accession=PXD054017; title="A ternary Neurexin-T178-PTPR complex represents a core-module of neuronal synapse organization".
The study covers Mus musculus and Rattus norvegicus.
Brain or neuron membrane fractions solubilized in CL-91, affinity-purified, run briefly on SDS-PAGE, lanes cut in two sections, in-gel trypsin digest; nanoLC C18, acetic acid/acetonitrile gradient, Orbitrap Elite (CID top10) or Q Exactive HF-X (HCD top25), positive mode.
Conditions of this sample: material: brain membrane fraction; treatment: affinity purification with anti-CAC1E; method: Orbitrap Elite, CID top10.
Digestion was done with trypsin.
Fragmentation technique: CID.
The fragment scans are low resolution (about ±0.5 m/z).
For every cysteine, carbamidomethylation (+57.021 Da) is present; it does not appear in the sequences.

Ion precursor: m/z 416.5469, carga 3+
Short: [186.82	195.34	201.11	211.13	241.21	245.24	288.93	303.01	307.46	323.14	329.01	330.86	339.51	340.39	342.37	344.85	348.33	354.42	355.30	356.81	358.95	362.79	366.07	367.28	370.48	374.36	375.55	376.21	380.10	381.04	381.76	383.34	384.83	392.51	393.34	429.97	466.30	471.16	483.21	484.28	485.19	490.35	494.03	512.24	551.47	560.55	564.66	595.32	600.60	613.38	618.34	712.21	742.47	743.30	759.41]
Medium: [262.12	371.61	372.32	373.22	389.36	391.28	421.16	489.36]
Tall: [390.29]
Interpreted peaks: y3 at 390.29, y4 at 489.36, y2 at 262.12, y3 iso1 at 391.28, y3-NH3 at 373.22, b3 at 372.32, y9++ at 560.55, b7++ or y7-H2O++ at 429.97, y4++ or y2-NH3 at 245.24, b8++ at 494.03, b6 at 759.41, y5 at 618.34, y4 iso1 at 490.35, y9-H2O++ at 551.47, b4-NH3 at 484.28
Leading candidate: KKDEEEVQSR (secure, 99%)
Modified residues: none
Matched intensity: 48%
Bonds covered: 6 of 9
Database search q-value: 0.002
Measured neutral mass: 1246.619 Da
Residues whose order the peaks leave open: K2-D3, S9-R10